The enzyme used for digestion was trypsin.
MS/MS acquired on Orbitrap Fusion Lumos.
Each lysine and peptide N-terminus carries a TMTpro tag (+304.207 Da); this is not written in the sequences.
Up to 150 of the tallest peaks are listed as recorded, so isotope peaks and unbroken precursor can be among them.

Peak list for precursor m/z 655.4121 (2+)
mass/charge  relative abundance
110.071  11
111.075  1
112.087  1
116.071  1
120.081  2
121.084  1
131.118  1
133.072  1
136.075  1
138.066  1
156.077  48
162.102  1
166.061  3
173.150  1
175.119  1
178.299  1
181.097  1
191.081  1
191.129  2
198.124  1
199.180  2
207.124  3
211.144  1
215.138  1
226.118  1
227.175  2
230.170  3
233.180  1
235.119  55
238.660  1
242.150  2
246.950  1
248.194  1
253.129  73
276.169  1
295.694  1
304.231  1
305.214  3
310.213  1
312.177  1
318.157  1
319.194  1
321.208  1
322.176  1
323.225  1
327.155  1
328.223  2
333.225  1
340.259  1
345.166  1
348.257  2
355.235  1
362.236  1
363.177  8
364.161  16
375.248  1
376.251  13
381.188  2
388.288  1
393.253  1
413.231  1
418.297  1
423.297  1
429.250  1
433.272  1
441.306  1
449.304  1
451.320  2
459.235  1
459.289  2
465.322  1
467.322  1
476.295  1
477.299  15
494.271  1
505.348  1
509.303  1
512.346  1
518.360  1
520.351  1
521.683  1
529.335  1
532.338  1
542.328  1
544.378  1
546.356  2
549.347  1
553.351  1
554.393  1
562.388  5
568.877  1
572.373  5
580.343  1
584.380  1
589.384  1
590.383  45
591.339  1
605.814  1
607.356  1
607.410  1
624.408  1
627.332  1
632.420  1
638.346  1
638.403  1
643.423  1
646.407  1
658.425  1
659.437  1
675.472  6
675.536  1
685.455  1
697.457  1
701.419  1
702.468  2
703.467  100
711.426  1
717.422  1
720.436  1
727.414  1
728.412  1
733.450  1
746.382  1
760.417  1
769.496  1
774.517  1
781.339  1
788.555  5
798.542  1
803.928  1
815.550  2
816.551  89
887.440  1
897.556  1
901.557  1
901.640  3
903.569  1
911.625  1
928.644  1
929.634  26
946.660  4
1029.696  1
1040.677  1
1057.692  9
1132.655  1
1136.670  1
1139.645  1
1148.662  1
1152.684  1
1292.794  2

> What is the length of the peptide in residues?
The peptide is 9 residues long.

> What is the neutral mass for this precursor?
1308.810 Da = 2 × (m/z − 1.00728).

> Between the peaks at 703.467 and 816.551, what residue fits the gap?
Spacing 113.084 -> leucine or isoleucine (L/I), residue mass 113.084.

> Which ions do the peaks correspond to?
{"156.08": "y1 +H", "253.13": "y2 +P", "381.19": "y3 +Q", "494.27": "y4 +I", "607.36": "y5 +L", "720.44": "y6 +L", "376.25": "b1 +A", "477.30": "b2 +T", "590.38": "b3 +L", "703.47": "b4 +L", "816.55": "b5 +L", "929.63": "b6 +I", "1057.69": "b7 +Q", "138.07": "y1-H2O", "235.12": "y2-H2O", "363.18": "y3-H2O", "364.16": "y3-NH3", "459.29": "b2-H2O", "572.37": "b3-H2O", "685.46": "b4-H2O", "798.54": "b5-H2O", "911.63": "b6-H2O", "348.26": "a1", "449.30": "a2", "562.39": "a3", "675.47": "a4", "788.56": "a5", "901.64": "a6", "1029.70": "a7", "646.41": "p-H2O++", "198.12": "internal QP-CO", "199.18": "internal LL-CO", "215.14": "internal TL", "226.12": "internal QP", "227.18": "internal LL", "242.15": "internal IQ", "310.21": "internal TLL-H2O", "328.22": "internal TLL", "340.26": "internal LLL", "355.24": "internal LIQ", "441.31": "internal TLLL", "110.07": "imm. H", "305.21": "whole tag", "111.08": "imm. H 13C"}

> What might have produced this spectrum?
ATLLLIQPH, 99%

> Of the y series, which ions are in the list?
y1, y2, y3, y4, y5 and y6.

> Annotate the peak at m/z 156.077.
The ion observed at m/z 156.077 is y1. It represents the last residue (H), charge 1+.

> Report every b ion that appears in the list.
b1, b2, b3, b4, b5, b6 and b7.